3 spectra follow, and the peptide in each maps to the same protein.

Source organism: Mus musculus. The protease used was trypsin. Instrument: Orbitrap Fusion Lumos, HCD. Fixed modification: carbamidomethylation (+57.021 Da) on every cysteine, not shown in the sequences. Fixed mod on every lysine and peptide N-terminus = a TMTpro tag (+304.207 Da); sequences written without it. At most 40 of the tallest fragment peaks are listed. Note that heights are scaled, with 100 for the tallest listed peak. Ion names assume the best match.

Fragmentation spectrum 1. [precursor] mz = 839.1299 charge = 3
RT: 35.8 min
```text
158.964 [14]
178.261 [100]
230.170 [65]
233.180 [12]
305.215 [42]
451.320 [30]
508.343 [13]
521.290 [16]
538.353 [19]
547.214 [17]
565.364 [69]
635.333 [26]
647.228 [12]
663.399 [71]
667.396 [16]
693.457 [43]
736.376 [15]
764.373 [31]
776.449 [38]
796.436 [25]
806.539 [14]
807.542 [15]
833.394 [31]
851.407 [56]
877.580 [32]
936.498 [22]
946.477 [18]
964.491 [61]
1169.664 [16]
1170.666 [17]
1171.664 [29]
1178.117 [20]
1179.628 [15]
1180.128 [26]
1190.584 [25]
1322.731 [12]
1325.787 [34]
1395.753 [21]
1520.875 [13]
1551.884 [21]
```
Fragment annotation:
451.320	y1+ +K
538.353	y2+ +S
667.396	y3+ +E
796.436	y4+ +E
1325.787	y6+ +PK
663.399	y6++
1551.884	y8+ +PE
776.449	y8++
521.290	b2+ +SE
635.333	b3+ +N
764.373	b4+ +E
851.407	b5+ +S
964.491	b6+ +L
1190.584	b8+ +PE
833.394	b5-H2O+
946.477	b6-H2O+
736.376	a4+
936.498	a6+
305.215	whole tag
Sequence: SENESLPEPKEESK, 0.99

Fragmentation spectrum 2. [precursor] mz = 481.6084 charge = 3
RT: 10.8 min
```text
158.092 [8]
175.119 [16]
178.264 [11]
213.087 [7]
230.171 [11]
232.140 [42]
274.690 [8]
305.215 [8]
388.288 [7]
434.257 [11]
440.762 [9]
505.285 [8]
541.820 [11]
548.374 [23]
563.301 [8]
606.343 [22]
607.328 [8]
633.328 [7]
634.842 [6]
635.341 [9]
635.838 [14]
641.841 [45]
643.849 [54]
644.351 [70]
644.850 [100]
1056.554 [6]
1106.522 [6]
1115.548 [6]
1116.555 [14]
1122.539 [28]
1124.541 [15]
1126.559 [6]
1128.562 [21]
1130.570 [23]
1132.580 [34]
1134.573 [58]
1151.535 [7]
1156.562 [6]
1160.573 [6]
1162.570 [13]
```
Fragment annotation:
175.119	y1+ +R
232.140	y2+ +G
440.762	y5++ +SKE
505.285	y6++ +E
434.257	b1+ +E
563.301	b2+ +E
541.820	b4++ +SK
606.343	b5++ +E
158.092	y1-NH3+
305.215	whole tag
Sequence: EESKEGR, 0.99

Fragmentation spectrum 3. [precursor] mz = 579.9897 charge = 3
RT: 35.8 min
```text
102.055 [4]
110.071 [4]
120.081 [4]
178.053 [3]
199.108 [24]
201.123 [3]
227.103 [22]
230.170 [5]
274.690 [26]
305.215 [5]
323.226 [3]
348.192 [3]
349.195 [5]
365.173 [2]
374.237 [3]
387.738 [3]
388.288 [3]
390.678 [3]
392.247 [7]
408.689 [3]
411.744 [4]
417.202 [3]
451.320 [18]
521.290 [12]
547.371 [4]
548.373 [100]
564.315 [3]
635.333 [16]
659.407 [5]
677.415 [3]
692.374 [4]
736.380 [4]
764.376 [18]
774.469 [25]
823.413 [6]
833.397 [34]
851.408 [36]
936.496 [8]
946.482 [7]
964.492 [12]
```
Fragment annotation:
451.320	y1+ +K
548.373	y2+ +P
274.690	y2++
677.415	y3+ +E
774.469	y4+ +P
387.738	y4++
392.247	b1+ +S
521.290	b2+ +E
635.333	b3+ +N
764.376	b4+ +E
851.408	b5+ +S
964.492	b6+ +L
659.407	y3-H2O+
833.397	b5-H2O+
946.482	b6-H2O+
736.380	a4+
823.413	a5+
936.496	a6+
199.108	internal PE-CO
201.123	internal SL
227.103	internal PE
102.055	immonium E
305.215	whole tag
Sequence: SENESLPEPK, 0.99

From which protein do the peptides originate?
MICOS complex subunit Mic27 (Apool, Q78IK4).

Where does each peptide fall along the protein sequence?
SENESLPEPK (187-196), SENESLPEPKEESK (187-200), EESKEGR (197-203).

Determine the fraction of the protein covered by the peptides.
6% (17 of 265 residues).